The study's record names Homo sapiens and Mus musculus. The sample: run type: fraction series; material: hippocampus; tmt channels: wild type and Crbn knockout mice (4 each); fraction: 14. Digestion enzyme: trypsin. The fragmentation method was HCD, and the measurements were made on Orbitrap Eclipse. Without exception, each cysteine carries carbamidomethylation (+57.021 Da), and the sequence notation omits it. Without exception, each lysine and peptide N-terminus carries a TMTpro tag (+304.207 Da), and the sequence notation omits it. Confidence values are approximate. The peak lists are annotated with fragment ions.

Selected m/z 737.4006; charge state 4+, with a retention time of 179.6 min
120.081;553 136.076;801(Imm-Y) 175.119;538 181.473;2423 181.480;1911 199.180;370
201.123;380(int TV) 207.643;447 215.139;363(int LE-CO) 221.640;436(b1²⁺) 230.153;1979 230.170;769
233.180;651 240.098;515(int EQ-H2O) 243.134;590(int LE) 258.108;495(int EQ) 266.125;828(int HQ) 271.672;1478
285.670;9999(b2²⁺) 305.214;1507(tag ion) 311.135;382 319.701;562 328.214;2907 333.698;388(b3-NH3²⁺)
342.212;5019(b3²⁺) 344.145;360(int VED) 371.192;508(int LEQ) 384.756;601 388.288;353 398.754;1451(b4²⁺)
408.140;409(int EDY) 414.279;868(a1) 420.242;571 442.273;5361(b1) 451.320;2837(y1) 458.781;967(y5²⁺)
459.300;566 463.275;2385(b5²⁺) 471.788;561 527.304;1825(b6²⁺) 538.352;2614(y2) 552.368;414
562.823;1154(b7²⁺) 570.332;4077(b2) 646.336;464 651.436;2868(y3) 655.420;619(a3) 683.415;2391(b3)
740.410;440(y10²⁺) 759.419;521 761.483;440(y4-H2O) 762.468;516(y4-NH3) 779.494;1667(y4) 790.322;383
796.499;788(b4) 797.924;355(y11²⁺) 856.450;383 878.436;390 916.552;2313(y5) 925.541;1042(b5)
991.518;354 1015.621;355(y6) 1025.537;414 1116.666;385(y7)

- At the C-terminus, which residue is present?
  Lysine (K).

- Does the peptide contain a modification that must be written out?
  No, none to report.

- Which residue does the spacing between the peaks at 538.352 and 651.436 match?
  The two peaks differ by 113.084; this matches leucine or isoleucine (L/I), residue mass 113.084.

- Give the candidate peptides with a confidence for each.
  HQILEQAVEDYAETVHQLSK (confident)

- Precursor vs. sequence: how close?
  By calculation the m/z is 737.4009, which means an error of -0.4 ppm.

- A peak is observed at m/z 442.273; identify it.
  m/z 442.273, ion b1, the first residue (H), charge 1+.

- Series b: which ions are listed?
  b1, b2, b3, b4, b5, b6 and b7.